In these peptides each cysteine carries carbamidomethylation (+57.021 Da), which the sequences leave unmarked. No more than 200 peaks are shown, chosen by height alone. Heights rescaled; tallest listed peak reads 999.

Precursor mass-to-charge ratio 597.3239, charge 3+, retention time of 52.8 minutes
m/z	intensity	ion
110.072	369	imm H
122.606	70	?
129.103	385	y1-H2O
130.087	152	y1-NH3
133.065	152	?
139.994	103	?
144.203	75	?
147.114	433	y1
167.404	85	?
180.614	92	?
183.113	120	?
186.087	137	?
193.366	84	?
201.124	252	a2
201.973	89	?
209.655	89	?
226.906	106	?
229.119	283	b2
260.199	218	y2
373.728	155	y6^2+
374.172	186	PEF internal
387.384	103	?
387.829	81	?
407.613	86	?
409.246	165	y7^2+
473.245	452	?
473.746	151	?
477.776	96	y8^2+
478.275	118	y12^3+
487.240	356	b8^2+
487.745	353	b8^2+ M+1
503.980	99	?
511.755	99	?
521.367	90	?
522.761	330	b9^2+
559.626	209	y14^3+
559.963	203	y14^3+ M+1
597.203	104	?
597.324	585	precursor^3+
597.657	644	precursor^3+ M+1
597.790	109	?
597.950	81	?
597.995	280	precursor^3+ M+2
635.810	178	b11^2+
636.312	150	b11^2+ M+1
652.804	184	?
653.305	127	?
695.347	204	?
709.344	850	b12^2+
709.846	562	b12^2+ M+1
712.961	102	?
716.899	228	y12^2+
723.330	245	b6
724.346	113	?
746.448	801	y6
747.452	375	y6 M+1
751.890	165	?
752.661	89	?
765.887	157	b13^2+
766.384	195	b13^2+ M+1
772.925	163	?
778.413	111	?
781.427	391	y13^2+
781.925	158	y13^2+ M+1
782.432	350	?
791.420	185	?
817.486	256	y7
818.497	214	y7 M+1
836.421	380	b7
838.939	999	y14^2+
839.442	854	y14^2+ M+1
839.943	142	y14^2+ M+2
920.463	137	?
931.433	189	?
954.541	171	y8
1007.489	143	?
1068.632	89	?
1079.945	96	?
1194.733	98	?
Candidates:
1. LN(deam)EDHLLHAPEFIIK: 99%
Chemical formula: C83H128N20O24 | Monoisotopic mass: 1788.9410 Da | Matched intensity: 72% | Backbone bonds with an ion: 11 of 14 | Taxon: Homo sapiens | Order taken from the database: D4-L6, P10-E11

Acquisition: Species: Homo sapiens. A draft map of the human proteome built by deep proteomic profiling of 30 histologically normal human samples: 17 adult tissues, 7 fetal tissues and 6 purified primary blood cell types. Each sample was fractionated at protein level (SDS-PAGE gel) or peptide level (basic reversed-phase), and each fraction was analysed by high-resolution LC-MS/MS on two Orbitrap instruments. Recorded for this sample: clinical group: histologically normal; time: adult; material: heart; extract: basic reversed-phase peptide fractionation; method: basic reversed-phase fractionation, LTQ Orbitrap Velos; fraction: 12. Peptides were generated by digestion with trypsin. How were the ions fragmented? By HCD.